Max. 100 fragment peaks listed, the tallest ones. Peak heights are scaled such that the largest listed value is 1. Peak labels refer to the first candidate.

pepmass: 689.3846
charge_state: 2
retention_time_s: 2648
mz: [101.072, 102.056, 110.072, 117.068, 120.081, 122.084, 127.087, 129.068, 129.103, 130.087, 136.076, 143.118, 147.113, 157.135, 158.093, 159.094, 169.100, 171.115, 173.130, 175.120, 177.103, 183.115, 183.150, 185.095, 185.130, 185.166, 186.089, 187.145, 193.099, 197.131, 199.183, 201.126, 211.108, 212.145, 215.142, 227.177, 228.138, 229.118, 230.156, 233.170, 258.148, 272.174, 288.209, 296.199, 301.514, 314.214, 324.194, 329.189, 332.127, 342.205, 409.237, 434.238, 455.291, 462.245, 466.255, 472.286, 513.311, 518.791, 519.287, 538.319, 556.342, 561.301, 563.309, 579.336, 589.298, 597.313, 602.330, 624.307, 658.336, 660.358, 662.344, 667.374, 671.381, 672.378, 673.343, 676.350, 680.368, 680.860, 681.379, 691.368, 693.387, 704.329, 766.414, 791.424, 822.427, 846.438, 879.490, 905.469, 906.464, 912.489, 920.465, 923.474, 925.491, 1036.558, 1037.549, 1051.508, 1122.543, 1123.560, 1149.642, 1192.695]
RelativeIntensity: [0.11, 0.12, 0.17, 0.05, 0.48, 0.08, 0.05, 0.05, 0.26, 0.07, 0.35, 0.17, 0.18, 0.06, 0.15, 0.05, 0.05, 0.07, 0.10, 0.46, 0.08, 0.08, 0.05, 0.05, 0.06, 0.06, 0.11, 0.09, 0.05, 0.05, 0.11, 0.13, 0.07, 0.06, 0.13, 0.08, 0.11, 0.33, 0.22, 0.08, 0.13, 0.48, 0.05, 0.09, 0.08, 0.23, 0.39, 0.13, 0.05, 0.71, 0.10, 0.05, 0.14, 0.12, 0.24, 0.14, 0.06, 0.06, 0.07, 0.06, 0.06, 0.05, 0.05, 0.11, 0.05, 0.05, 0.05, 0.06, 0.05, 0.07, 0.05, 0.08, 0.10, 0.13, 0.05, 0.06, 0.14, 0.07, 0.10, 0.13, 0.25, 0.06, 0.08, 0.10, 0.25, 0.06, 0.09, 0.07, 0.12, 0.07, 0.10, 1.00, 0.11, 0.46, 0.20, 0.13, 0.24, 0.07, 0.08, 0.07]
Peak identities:
y1: 175.120
y2: 272.174
y3: 409.237
y4: 466.255
y5: 579.336
y6: 693.387
y7: 822.427
y8: 923.474
y8²⁺: 462.245
y9: 1036.558
y9²⁺: 518.791
y10: 1149.642
b2: 229.118
b3: 342.205
b4: 455.291
b5: 556.342
b8: 912.489
b11²⁺: 602.330
y1-NH3: 158.093
y6-NH3: 676.350
y8-H2O: 905.469
y8-NH3: 906.464
b2-H2O: 211.108
b3-H2O: 324.194
b5-H2O: 538.319
b6-H2O: 667.374
a2: 201.126
a3: 314.214
parent-H2O²⁺: 680.368
parent-NH3²⁺: 680.860
int(LG-CO): 143.118
int(LG): 171.115
int(TL-CO): 187.145
int(TL-H2O): 197.131
int(LI-CO): 199.183
int(TL): 215.142
int(LI): 227.177
immonium E: 102.056
immonium H: 110.072
Possible identities:
1) [Formyl]-VTLITENLGHPR: 0.90
PTMs: formylation on the N-terminus
Precursor mass error: +9.7 ppm
Intensity explained: 55%
Backbone bonds with an ion: 10 of 11
Protein: Low-density lipoprotein receptor-related protein 2 (LRP2, P98164)
Residues: 502-513

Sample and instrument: Sampled organism(s): Homo sapiens. Protein cleavage by trypsin. Peptides were fragmented with HCD and the spectra were recorded on Q Exactive HF.